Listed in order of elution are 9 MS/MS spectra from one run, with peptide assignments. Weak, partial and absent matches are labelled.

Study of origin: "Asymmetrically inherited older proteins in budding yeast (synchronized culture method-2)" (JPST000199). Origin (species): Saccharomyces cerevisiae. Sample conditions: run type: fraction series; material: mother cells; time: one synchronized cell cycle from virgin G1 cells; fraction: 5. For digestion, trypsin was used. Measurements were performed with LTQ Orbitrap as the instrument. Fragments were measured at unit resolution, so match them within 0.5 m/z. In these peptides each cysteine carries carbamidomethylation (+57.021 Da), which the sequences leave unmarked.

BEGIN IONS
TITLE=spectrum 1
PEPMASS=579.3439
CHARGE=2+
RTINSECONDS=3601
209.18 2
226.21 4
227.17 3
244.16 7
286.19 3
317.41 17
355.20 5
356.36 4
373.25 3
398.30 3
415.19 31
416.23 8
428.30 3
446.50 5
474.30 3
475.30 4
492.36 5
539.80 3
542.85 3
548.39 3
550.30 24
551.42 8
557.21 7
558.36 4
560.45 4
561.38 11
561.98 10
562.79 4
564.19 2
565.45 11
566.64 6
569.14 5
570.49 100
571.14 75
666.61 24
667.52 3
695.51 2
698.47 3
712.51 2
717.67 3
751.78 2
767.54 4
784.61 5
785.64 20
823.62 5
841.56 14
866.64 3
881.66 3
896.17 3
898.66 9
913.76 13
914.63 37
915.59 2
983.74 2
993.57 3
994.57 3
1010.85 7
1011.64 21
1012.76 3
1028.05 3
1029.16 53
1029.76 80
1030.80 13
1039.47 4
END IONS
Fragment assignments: no ion series assigned
Peptide: not identified

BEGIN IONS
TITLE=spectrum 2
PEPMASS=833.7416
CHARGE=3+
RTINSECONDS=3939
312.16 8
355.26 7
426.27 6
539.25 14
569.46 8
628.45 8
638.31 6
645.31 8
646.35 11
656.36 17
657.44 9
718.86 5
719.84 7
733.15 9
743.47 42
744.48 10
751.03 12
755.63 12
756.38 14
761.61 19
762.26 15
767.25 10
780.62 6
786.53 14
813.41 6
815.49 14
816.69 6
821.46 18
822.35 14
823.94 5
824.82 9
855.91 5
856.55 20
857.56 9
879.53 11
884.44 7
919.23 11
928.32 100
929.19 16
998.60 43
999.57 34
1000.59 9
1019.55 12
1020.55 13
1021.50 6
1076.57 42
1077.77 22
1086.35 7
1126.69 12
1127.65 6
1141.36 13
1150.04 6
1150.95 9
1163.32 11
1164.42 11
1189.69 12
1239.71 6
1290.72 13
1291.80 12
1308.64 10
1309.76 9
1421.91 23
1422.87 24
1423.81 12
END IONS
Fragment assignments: {"312.16": "y2", "569.46": "y4", "656.36": "y5", "743.47": "y6", "856.55": "y7", "1019.55": "y8", "1076.57": "y9", "1189.69": "y10", "1290.72": "y11", "751.03": "y13++", "928.32": "y16++", "1020.55": "y18++", "718.86": "y19+++", "645.31": "b6", "1163.32": "b21++", "638.31": "y5-H2O", "919.23": "y16-H2O++", "628.45": "b6-NH3", "813.41": "b15-H2O++", "657.44": "y5 iso1", "744.48": "y6 iso1", "857.56": "y7 iso1", "1291.80": "y11 iso1"}
Peptide: TDENGKPEQPITIGYISSQEHR
Conf.: near certain, 99%
Other possibilities: none in contention
Species: Saccharomyces cerevisiae

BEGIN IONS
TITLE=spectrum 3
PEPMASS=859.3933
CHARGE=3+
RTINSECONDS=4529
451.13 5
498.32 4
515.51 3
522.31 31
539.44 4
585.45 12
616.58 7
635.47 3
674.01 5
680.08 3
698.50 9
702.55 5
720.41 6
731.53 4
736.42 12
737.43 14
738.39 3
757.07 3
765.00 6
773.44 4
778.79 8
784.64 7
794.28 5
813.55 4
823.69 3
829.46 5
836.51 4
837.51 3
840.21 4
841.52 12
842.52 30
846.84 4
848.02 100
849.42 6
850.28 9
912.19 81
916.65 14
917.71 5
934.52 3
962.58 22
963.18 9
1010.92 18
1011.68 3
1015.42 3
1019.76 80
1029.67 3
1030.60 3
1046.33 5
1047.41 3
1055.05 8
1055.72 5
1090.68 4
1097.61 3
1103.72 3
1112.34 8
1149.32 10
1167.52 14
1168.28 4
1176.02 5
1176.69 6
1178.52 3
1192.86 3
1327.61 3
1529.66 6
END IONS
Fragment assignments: {"498.32": "y4", "585.45": "y5", "698.50": "y6", "829.46": "y7", "916.65": "y8", "1029.67": "y9", "515.51": "y9++", "731.53": "y13++", "912.19": "y16++", "962.58": "y17++", "1019.76": "y18++", "1055.05": "y19++", "1112.34": "y20++", "539.44": "b5", "522.31": "b5-NH3", "635.47": "b6-H2O", "736.42": "b7-H2O", "737.43": "b7-NH3", "934.52": "b9-H2O", "1097.61": "b10-H2O", "1327.61": "b12-H2O", "1149.32": "b21-H2O++", "778.79": "y21-H2O+++ or y21-NH3+++", "1010.92": "y18-H2O++ or y18-NH3++", "1167.52": "y21-H2O++ or y21-NH3++", "738.39": "b7-NH3 iso1", "917.71": "y8 iso1"}
Peptide: QPQNANTPTYDDSDISMISHVSR
Conf.: near certain, 99%
Other possibilities: none in contention
Species: Saccharomyces cerevisiae

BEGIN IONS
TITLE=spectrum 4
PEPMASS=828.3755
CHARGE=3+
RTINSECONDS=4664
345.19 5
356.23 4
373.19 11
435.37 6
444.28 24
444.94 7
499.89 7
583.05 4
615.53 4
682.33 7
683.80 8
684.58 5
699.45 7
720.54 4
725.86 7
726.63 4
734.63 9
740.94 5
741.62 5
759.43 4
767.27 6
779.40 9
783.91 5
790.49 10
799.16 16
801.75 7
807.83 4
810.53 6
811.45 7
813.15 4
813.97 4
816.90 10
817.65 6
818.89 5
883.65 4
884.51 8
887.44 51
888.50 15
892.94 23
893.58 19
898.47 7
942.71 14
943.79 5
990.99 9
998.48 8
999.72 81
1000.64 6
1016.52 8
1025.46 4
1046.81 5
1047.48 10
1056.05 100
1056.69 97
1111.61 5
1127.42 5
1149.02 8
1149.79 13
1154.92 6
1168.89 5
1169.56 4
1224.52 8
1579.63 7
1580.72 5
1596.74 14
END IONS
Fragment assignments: {"435.37": "y3", "790.49": "y6", "887.44": "y7", "444.28": "y7++", "1016.52": "y8", "615.53": "y10++", "683.80": "y11++", "813.15": "y13++", "892.94": "y14++", "942.71": "y15++", "999.72": "y16++", "1056.05": "y17++", "1149.02": "y18++", "373.19": "b2", "699.45": "b5", "734.63": "b11++", "1596.74": "b12", "799.16": "b12++", "998.48": "y8-H2O", "682.33": "b5-NH3", "345.19": "a2", "888.50": "y7 iso1"}
Peptide: WWINVCEEHNVEPPEECKK
Conf.: near certain, 99%
Other possibilities: none in contention
Species: Saccharomyces cerevisiae

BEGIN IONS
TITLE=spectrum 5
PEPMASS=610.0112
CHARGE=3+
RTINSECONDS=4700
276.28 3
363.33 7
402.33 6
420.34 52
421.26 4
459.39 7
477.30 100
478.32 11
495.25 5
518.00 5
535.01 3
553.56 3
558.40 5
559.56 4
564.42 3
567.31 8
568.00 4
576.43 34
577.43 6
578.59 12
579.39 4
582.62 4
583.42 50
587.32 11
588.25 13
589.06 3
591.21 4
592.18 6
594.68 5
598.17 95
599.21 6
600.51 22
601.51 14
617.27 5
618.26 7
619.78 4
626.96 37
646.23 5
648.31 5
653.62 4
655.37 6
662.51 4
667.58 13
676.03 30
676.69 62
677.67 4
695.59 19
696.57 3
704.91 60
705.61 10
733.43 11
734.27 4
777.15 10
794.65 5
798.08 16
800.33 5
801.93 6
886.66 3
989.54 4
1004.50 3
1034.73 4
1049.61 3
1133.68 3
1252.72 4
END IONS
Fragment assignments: no ion series assigned
Peptide: none found

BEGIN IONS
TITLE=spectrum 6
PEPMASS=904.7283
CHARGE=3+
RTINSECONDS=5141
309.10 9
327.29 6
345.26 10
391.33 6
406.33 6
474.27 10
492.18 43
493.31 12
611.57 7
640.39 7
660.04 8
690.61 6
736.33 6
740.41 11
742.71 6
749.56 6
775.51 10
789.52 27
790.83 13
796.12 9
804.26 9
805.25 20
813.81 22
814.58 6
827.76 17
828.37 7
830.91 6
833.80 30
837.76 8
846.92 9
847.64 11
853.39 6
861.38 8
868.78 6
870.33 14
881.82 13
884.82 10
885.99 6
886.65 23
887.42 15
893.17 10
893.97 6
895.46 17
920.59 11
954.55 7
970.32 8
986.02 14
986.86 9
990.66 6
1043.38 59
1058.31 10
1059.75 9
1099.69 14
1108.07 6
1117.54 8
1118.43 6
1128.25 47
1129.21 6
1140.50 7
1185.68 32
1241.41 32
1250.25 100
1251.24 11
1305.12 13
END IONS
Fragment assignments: {"406.33": "y4", "660.04": "y11++", "789.52": "y14++", "920.59": "y16++", "1043.38": "y18++", "1099.69": "y19++", "1128.25": "y20++", "1185.68": "y21++", "790.83": "y21+++", "1250.25": "y22++", "833.80": "y22+++", "640.39": "b12++", "1241.41": "b22++", "1117.54": "b10-H2O", "827.76": "b22+++ or y22-H2O+++", "846.92": "y15++ or b23+++"}
Peptide: NVEDGLNMFDGSDHQYFHSISSGR
Conf.: near certain, 99%
Other possibilities: none in contention
Species: Saccharomyces cerevisiae

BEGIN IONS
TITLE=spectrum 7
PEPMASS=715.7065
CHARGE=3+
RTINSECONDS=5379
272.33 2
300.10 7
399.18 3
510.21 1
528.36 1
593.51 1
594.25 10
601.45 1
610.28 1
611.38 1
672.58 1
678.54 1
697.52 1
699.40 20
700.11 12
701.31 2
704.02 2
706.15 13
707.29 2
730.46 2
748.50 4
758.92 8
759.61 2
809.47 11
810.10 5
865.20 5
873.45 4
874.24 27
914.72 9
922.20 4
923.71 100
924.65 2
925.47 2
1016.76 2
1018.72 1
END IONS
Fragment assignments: no ion series assigned
Peptide: not identified

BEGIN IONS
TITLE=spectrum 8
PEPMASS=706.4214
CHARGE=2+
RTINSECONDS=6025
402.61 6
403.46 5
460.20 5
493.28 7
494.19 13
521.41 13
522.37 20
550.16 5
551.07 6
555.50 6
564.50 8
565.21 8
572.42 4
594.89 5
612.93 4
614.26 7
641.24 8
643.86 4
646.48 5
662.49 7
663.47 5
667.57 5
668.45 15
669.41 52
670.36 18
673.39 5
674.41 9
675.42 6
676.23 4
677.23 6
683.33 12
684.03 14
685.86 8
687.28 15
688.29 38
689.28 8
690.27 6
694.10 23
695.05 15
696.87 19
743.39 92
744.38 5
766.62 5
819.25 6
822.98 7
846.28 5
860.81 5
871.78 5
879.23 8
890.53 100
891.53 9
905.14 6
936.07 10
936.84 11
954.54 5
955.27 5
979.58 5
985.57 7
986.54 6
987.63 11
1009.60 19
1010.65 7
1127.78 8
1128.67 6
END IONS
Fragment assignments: no ion series assigned
Peptide: no confident match

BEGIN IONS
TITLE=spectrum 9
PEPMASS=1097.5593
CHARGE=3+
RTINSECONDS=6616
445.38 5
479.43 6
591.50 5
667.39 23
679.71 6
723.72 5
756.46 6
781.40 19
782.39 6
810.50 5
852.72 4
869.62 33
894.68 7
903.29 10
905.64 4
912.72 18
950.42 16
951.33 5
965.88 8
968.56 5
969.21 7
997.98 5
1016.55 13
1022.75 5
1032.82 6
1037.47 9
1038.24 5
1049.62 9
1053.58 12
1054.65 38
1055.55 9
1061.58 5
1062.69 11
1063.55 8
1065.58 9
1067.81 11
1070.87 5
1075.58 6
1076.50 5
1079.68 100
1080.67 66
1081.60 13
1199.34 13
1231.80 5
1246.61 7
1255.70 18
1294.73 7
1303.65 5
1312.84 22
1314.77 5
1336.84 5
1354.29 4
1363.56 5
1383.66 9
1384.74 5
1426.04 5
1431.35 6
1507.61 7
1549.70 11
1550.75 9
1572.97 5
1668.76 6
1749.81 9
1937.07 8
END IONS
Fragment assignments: {"667.39": "y5", "781.40": "y6", "1053.58": "b10", "1294.73": "b12", "912.72": "b18++", "1937.07": "b19", "969.21": "b19++", "1199.34": "b25++", "1255.70": "b26++", "1312.84": "b27++", "1426.04": "b29++", "1507.61": "b30++", "1572.97": "b31++", "782.39": "y6 iso1"}
Peptide: LPATEMSPLIQLSVGSQAISTGSGALNPEYMK
Conf.: very likely, 90%
Other possibilities: none in contention
Species: Saccharomyces cerevisiae